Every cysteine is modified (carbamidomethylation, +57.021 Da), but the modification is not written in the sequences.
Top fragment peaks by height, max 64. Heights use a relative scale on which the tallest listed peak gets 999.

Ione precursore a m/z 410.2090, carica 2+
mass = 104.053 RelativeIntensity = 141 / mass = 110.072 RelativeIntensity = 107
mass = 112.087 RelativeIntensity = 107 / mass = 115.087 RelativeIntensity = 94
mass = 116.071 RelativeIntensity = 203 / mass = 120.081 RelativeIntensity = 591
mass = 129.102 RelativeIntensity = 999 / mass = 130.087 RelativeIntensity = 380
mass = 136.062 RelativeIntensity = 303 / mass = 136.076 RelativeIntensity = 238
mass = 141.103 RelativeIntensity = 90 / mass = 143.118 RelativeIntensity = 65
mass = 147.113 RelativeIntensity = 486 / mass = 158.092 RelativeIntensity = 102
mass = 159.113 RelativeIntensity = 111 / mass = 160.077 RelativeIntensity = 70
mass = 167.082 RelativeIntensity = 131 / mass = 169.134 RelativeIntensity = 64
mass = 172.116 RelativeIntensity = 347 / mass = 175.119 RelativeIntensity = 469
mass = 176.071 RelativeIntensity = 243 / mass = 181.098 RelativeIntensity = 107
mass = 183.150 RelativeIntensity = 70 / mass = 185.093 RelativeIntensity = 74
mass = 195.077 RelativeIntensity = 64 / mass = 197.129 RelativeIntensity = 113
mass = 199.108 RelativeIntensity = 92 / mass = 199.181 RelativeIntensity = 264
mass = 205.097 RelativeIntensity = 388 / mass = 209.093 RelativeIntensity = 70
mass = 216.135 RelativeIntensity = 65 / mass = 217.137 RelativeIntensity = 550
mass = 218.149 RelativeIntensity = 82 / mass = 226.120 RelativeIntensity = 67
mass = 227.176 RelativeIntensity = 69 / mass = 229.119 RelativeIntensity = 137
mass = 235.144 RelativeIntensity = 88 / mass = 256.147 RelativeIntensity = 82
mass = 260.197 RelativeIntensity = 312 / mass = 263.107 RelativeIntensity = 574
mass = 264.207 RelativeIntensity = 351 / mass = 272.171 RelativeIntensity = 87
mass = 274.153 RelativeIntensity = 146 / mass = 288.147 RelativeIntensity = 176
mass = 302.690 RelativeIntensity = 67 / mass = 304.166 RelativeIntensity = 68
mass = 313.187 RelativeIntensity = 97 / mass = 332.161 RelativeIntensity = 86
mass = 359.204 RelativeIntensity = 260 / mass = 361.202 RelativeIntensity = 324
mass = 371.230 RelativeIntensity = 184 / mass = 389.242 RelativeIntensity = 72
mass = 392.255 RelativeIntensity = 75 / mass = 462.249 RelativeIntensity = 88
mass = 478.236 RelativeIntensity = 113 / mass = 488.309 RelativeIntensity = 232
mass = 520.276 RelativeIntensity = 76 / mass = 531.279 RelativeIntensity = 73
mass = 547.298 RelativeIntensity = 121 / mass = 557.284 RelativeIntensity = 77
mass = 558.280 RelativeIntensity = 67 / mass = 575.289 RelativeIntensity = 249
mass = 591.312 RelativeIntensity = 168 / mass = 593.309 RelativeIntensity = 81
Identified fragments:
- 129.102: y(1)-H2O
- 130.087: y(1)-NH3
- 147.113: y(1)
- 229.119: b(2)
- 361.202: y(3)
- 462.249: y(4)
- 558.280: b(5)
Peptide matches:
* DIETVDK: 0.90
Calculated mass: 818.4022 Da | Explained intensity: 21% | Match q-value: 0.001 | Protein match: Sterol 3-beta-glucosyltransferase (apg-12, Q7S1I0) | Position in protein: 892-898 | Stretches of unproven order: D1-I2

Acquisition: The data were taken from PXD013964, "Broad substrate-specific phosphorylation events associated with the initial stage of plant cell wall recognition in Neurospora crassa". The biological source of the sample is Neurospora crassa. For digestion, trypsin was used. Instrument | Q Exactive.